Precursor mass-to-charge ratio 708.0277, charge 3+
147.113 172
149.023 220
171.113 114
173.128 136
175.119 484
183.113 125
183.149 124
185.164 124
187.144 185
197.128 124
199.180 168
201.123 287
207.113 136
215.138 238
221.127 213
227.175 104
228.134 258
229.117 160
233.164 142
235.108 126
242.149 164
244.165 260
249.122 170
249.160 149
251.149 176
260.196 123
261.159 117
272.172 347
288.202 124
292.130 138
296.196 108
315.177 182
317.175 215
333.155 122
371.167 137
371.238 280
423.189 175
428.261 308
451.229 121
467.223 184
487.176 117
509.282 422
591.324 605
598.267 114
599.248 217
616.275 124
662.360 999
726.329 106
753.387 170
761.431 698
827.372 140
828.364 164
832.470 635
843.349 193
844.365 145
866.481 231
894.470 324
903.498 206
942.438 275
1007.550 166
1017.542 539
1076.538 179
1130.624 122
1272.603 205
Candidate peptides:
  QMENIQTFLNAAVAYGVPR [confident]
Elemental formula: C94H148N26O28S; Calculated mass: 2121.0677 Da; Error: -3.0 ppm; From protein: Calponin (G4LUS0); Position in protein: 95-113
Assignments: 175.12 y1, 272.17 y2, 371.24 y3, 428.26 y4, 591.32 y5, 662.36 y6, 761.43 y7, 832.47 y8, 903.50 y9, 1017.54 y10, 509.28 y10²⁺, 1130.62 y11, 616.28 b5, 598.27 b5-H2O, 599.25 b5-NH3, 726.33 b6-H2O, 827.37 b7-H2O, 828.36 b7-NH3, 1272.60 b11-H2O, 171.11 AV internal, 197.13 VP internal, 207.11 AY-CO internal, 221.13 TF-CO internal, 228.13 NI internal, 233.16 FL-CO internal, 235.11 AY internal, 242.15 IQ internal, 249.12 TF internal, 261.16 FL internal, 292.13 AYG internal

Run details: The biological material was derived from Schistosoma mansoni. The peptides come from proteins digested with trypsin.